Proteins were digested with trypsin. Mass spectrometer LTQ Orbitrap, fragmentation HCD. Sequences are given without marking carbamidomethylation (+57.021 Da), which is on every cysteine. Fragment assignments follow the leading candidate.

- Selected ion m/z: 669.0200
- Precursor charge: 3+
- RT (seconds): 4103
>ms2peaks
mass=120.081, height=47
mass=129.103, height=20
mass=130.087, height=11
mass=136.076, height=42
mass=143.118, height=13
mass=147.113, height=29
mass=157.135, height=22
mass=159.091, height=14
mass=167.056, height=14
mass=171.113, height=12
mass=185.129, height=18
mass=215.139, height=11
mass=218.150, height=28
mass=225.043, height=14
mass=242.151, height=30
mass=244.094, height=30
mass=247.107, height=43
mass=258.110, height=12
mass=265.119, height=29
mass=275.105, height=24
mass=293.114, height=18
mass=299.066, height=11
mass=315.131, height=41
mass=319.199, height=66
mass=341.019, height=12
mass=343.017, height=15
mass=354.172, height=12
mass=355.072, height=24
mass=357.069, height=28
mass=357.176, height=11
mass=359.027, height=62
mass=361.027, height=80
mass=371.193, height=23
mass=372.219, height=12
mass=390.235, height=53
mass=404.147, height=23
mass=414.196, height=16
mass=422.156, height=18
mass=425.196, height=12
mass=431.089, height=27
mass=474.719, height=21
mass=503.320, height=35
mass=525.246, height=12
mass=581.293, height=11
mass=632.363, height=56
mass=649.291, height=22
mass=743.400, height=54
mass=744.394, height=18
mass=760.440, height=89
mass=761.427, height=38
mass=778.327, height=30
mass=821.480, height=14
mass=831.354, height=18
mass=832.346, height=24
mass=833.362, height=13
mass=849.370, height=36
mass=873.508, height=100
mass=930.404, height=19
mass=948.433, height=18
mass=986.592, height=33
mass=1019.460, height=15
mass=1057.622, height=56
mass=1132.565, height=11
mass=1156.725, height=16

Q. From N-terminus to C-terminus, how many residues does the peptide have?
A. It has 18 residues.

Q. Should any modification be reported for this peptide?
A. No reportable modification.

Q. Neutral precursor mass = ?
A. Neutral mass = 3 × (m/z − 1.00728) = 2004.038 Da.

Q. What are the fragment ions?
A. 129.103 y(1)-H2O; 130.087 y(1)-NH3; 136.076 imm Y; 143.118 internal AV-CO; 147.113 y(1); 157.135 internal AL-CO; 171.113 internal AV; 185.129 internal AL; 218.150 y(2); 242.151 internal LQ; 244.094 internal NE; 258.110 internal QE; 265.119 a(2); 275.105 b(2)-H2O; 293.114 b(2); 315.131 internal NEA; 319.199 y(3); 357.176 internal EIN; 371.193 internal LQE; 390.235 y(4); 404.147 b(3)-H2O; 422.156 b(3); 503.320 y(5); 632.363 y(6); 649.291 b(5); 743.400 y(7)-NH3; 778.327 b(6); 831.354 b(7)-H2O; 832.346 b(7)-NH3; 849.370 b(7); 873.508 y(8); 948.433 b(8); 986.592 y(9); 1019.460 b(9); 1057.622 y(10); 1132.565 b(10)

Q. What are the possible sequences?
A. EYEINEAVALLQELATAK
Est. probability: 0.99